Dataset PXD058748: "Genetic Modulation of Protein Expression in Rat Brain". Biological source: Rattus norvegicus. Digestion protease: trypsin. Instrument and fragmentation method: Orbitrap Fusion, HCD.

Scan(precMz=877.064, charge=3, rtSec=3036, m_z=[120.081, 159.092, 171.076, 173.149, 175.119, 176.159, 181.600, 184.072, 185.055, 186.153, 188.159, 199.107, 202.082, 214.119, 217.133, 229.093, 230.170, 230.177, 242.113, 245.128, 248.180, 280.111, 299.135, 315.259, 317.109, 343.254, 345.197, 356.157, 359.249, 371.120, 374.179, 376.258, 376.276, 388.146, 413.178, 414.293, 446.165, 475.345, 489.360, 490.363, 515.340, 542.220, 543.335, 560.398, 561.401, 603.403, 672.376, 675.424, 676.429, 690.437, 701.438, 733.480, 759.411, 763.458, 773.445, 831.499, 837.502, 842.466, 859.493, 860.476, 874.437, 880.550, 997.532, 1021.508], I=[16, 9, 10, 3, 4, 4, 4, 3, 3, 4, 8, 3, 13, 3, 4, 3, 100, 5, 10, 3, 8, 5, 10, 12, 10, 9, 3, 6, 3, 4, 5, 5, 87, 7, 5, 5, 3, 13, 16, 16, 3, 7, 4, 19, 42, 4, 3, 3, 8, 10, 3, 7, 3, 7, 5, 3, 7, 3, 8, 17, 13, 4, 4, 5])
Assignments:
m/z 376.28: y1 +K[TMT6plex]
m/z 475.35: y2 +V
m/z 603.40: y3 +Q
m/z 690.44: y4 +S
m/z 837.50: y5 +F
m/z 997.53: y6 +C[Carbamidomethyl]
m/z 171.08: b2 +[Acetyl]-AG
m/z 242.11: b3 +A
m/z 299.14: b4 +G
m/z 356.16: b5 +G
m/z 413.18: b6 +G
m/z 359.25: y1-NH3
m/z 214.12: a3
m/z 229.09: int. GGN
m/z 542.22: int. PTGGND
m/z 120.08: immonium F
m/z 159.09: immonium W
m/z 230.17: tag ion
Peptide candidates:
  [Acetyl]-AGAGGGGC[Carbamidomethyl]PTGGNDFQWC[Carbamidomethyl]FSQVK[TMT6plex] (99%)
Formula: C110[13C]4H166N31[15N]O36S2
Explained intensity: 48%
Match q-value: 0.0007
Measured neutral mass: 2628.170 Da
Order taken from the database: A1-G2, G7-W17